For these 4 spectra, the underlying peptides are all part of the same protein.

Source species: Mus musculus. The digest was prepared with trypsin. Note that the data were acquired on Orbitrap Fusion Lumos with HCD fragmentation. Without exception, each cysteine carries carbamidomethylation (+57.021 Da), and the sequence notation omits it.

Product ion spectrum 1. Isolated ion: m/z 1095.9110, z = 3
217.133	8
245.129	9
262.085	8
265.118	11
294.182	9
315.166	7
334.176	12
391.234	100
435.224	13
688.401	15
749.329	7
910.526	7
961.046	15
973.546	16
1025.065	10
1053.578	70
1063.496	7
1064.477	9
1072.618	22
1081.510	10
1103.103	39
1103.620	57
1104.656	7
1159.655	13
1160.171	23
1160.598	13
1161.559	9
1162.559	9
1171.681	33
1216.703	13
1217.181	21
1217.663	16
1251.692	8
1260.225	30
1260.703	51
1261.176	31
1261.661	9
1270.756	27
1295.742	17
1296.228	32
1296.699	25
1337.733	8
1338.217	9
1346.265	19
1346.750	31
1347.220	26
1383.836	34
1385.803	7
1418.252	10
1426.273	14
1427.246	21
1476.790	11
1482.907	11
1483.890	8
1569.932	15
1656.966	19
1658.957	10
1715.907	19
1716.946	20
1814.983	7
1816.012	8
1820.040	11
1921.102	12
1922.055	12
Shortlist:
1. GLYTCTASNLVGQTYSSVLVVVREPTVPFK (confidence 0.99)
Explained peaks:
| m/z | ion |
|---|---|
| 217.13 | internal PF-CO |
| 245.13 | internal PF |
| 262.09 | internal TC |
| 265.12 | internal YT |
| 294.18 | y2 |
| 315.17 | internal SNL |
| 334.18 | b3 |
| 391.23 | y3 |
| 435.22 | b4 |
| 688.40 | y6 |
| 749.33 | b7-H2O |
| 910.53 | y16++ |
| 961.05 | y17++ |
| 973.55 | y8 |
| 1025.07 | y18++ |
| 1053.58 | y19++ |
| 1063.50 | b10-H2O |
| 1064.48 | b10-NH3 |
| 1072.62 | y9 |
| 1081.51 | b10 |
| 1103.10 | y20++ |
| 1159.66 | y21++ |
| 1162.56 | b11-H2O |
| 1171.68 | y10 |
| 1216.70 | y22++ |
| 1251.69 | y23-NH3++ |
| 1270.76 | y11 |
| 1337.73 | y25-NH3++ |
| 1346.27 | y25++ |
| 1383.84 | y12 |
| 1426.27 | y26++ |
| 1476.79 | y27++ |
| 1482.91 | y13 |
| 1569.93 | y14 |
| 1656.97 | y15 |
| 1820.04 | y16 |
| 1921.10 | y17 |

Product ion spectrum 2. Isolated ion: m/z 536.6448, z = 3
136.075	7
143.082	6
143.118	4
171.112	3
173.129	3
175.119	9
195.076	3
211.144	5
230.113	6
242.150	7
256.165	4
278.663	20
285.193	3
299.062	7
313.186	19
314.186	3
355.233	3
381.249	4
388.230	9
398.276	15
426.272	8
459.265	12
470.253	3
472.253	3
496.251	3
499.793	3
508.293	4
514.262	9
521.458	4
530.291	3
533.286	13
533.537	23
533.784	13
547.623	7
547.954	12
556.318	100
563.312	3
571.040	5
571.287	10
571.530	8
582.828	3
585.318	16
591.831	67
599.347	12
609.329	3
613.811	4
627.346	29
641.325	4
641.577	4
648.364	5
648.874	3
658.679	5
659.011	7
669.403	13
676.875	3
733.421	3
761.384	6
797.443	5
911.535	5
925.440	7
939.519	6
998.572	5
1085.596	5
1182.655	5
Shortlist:
1. AALGLPSSK[GG]LPAAAAR (confidence 0.99)
Explained peaks:
| m/z | ion |
|---|---|
| 143.08 | b2 |
| 143.12 | internal LG-CO |
| 171.11 | internal LG |
| 175.12 | y1 |
| 211.14 | internal LP |
| 242.15 | internal ALG |
| 256.17 | b3 |
| 278.66 | y6++ |
| 285.19 | a4 |
| 313.19 | b4 |
| 355.23 | internal ALGL |
| 381.25 | internal LGLP |
| 388.23 | y4 |
| 398.28 | a5 |
| 426.27 | b5 |
| 459.27 | y5 |
| 499.79 | y9++ |
| 514.26 | internal PSSK[GG] |
| 530.29 | internal SSK[GG]L |
| 556.32 | y6 |
| 582.83 | y11-H2O++ |
| 591.83 | y11++ |
| 627.35 | internal PSSK[GG]L |
| 648.36 | y12++ |
| 669.40 | y7 |
| 676.88 | y13++ |
| 733.42 | y14++ |
| 911.54 | y8 |
| 939.52 | b9 |
| 998.57 | y9 |
| 1085.60 | y10 |
| 1182.66 | y11 |

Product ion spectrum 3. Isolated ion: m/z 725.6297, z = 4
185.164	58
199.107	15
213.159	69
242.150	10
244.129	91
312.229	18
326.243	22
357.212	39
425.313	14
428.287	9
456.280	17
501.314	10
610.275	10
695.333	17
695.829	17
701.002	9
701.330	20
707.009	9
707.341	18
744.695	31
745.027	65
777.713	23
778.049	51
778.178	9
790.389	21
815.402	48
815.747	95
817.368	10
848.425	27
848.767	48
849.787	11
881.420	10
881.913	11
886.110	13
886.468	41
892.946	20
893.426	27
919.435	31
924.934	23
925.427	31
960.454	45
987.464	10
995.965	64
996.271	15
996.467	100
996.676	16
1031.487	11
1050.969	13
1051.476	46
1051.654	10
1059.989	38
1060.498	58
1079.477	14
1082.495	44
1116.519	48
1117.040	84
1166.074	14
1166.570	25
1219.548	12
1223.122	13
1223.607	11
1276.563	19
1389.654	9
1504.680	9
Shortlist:
1. SGVLVLVIQAASKEDLGHYECELVNR (confidence 0.99)
Explained peaks:
| m/z | ion |
|---|---|
| 185.16 | internal VL-CO |
| 213.16 | internal VL |
| 242.15 | internal IQ |
| 244.13 | b3 |
| 312.23 | internal VLV |
| 326.24 | internal LVL |
| 357.21 | b4 |
| 425.31 | internal VLVL |
| 428.29 | a5 |
| 456.28 | b5 |
| 501.31 | y4 |
| 610.28 | y9++ |
| 695.33 | y11++ |
| 695.83 | y11++ isotope |
| 707.01 | y18+++ |
| 707.34 | y18+++ isotope |
| 744.70 | y19+++ |
| 745.03 | y19+++ isotope |
| 777.71 | y20+++ |
| 778.05 | y20+++ isotope |
| 790.39 | y6 |
| 815.40 | y21+++ |
| 817.37 | y13++ |
| 848.43 | y22+++ |
| 881.42 | y14++ |
| 919.44 | y7 |
| 924.93 | y15++ |
| 960.45 | y16++ |
| 987.46 | y17-NH3++ |
| 995.97 | y17++ |
| 996.47 | y17++ isotope |
| 1051.48 | y18-NH3++ |
| 1051.65 | b11 |
| 1059.99 | y18++ |
| 1060.50 | y18++ isotope |
| 1082.50 | y8 |
| 1116.52 | y19++ |
| 1166.07 | y20++ |
| 1166.57 | y20++ isotope |
| 1219.55 | y9 |
| 1276.56 | y10 |
| 1389.65 | y11 |
| 1504.68 | y12 |

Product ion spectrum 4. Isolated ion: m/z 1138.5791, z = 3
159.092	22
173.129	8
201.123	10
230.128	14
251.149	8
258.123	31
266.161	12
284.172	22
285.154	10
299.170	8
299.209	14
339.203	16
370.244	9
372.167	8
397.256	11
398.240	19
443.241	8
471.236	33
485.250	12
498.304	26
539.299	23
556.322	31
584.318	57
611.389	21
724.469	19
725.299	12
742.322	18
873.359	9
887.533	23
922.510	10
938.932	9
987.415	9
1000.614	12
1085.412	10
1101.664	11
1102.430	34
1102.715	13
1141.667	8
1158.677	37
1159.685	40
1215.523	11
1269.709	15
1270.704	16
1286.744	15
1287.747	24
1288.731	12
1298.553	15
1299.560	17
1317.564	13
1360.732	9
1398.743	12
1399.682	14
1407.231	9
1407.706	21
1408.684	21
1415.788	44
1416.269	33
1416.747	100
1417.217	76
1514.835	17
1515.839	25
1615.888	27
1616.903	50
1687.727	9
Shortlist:
1. WALGGVPLQCNEMNDITVEQGTLYLLTLHK (confidence 0.99)
Explained peaks:
| m/z | ion |
|---|---|
| 159.09 | imm(W) |
| 230.13 | a2 |
| 258.12 | b2 |
| 266.16 | y2-H2O |
| 284.17 | y2 |
| 299.17 | internal ALGG |
| 339.20 | internal PLQ |
| 397.26 | y3 |
| 485.25 | b5 |
| 498.30 | y4 |
| 556.32 | a6 |
| 584.32 | b6 |
| 611.39 | y5 |
| 724.47 | y6 |
| 742.32 | internal PLQCNE |
| 887.53 | y7 |
| 922.51 | b9 |
| 1000.61 | y8 |
| 1101.66 | y9 |
| 1141.67 | y10-NH3 |
| 1158.68 | y10 |
| 1159.69 | y10 isotope |
| 1269.71 | y11-NH3 |
| 1270.70 | y11-NH3 isotope |
| 1286.74 | y11 |
| 1398.74 | y12-NH3 |
| 1415.79 | y12 |
| 1514.84 | y13 |
| 1515.84 | y13 isotope |
| 1615.89 | y14 |
| 1616.90 | y14 isotope |

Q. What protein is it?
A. Obscurin (Obscn, A2AAJ9).